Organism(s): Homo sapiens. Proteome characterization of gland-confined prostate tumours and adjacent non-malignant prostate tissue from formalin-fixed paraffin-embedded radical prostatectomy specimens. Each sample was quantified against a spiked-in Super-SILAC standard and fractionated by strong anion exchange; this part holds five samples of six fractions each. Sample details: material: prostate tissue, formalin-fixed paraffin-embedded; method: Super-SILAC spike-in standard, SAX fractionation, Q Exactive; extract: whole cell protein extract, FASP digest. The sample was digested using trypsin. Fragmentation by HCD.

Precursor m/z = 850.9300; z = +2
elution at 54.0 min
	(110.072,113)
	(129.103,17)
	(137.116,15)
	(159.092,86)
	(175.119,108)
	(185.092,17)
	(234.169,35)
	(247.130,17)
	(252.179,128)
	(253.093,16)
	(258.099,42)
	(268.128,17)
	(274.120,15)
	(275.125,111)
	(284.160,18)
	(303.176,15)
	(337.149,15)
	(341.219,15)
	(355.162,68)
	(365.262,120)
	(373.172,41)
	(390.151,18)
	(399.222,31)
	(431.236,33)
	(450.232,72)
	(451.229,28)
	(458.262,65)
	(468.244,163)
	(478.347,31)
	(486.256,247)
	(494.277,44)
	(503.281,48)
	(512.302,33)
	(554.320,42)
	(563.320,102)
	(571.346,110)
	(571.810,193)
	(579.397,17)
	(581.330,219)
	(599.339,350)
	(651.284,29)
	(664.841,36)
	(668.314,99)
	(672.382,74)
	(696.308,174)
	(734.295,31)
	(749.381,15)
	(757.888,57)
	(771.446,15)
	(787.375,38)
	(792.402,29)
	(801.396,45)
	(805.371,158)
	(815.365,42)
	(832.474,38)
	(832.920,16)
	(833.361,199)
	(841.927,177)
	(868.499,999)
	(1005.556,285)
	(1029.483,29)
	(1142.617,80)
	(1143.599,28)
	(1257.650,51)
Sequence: VSWADHHPVLQQQR
Estimated confidence: 0.99
Elemental formula: C75H113N25O21
Precursor error: -5.2 ppm
Cleavages seen: 12 of 13
Protein: Polyunsaturated fatty acid lipoxygenase ALOX15B (ALOX15B, O15296)
Neutral mass: 1699.845 Da
Fragment ions: imm(H) 110.072, imm(W) 159.092, y1+ 175.119, HH-CO internal 247.130, DH internal 253.093, SW internal 274.120, HH internal 275.125, y2+ 303.176, VLQ internal 341.219, DHH internal 390.151, y3+ 431.236, y8++ 503.281, y9++ 571.810, y11++ 664.841, a6+ 668.314, y5+ 672.382, b6+ 696.308, y12++ 757.888, y6+ 771.446, y13-H2O++ 792.402, y13++ 801.396, a7+ 805.371, b7-H2O+ 815.365, b7+ 833.361, p-H2O++ 841.927, y7+ 868.499, y8+ 1005.556, b9+ 1029.483, y9+ 1142.617, y10+ 1257.650